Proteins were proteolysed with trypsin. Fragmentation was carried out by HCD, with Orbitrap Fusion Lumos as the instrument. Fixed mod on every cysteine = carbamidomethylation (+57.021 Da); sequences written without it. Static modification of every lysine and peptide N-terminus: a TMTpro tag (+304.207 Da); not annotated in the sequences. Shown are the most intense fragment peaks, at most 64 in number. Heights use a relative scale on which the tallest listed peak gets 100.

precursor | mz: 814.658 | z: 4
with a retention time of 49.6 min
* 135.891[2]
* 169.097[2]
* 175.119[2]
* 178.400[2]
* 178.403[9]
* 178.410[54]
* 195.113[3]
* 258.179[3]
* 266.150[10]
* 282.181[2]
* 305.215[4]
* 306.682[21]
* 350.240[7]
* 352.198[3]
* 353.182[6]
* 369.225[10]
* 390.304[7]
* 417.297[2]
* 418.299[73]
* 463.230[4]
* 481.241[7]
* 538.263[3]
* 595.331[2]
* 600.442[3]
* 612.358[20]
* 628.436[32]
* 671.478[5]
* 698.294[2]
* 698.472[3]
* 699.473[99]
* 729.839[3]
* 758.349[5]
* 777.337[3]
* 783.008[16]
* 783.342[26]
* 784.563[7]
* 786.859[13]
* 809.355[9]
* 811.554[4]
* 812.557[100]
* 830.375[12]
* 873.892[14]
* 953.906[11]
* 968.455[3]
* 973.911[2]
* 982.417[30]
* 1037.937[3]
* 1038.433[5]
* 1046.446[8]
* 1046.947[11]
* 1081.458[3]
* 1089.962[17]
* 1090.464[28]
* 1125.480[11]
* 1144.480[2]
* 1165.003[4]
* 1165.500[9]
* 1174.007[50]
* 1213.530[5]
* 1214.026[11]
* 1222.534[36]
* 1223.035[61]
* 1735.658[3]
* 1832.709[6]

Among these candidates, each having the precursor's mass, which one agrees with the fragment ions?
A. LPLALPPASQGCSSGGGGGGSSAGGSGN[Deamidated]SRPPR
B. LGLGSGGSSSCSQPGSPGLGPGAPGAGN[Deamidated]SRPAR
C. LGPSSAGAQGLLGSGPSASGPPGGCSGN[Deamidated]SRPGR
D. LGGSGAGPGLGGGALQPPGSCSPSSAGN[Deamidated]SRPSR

Answer: A
Matched b and y ion counts: 21 for A, 2 for B, 2 for C and 2 for D.

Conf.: 0.99
What each peak is: 169.097 is int. PA | 175.119 is y1 | 195.113 is int. PP | 266.150 is int. PPA | 282.181 is int. PLA | 305.215 is intact tag | 306.682 is y5 2+ | 352.198 is y3-NH3 | 353.182 is int. PPAS | 369.225 is y3 | 390.304 is a1 | 418.299 is b1 | 481.241 is int. PPASQ | 538.263 is int. PPASQG | 595.331 is y5-NH3 | 600.442 is a3 | 612.358 is y5 | 628.436 is b3 | 671.478 is a4 | 699.473 is b4 | 729.839 is y17 2+ | 758.349 is y18 2+ | 783.008 is y27 3+ | 783.342 is y27 3+ 13C | 784.563 is a5 | 786.859 is y19 2+ | 812.557 is b5 | 830.375 is y20 2+ | 873.892 is y21 2+ | 953.906 is y22 2+ | 968.455 is y10-NH3 | 973.911 is y23-NH3 2+ | 982.417 is y23 2+ | 1037.937 is y24-NH3 2+ | 1038.433 is y24-NH3 2+ 13C | 1046.446 is y24 2+ | 1046.947 is y24 2+ 13C | 1081.458 is y25-NH3 2+ | 1089.962 is y25 2+ | 1090.464 is y25 2+ 13C | 1125.480 is y26 2+ | 1165.003 is y27-H2O 2+ | 1165.500 is y27-NH3 2+ | 1174.007 is y27 2+ | 1213.530 is y28-H2O 2+ | 1214.026 is y28-NH3 2+ | 1222.534 is y28 2+ | 1223.035 is y28 2+ 13C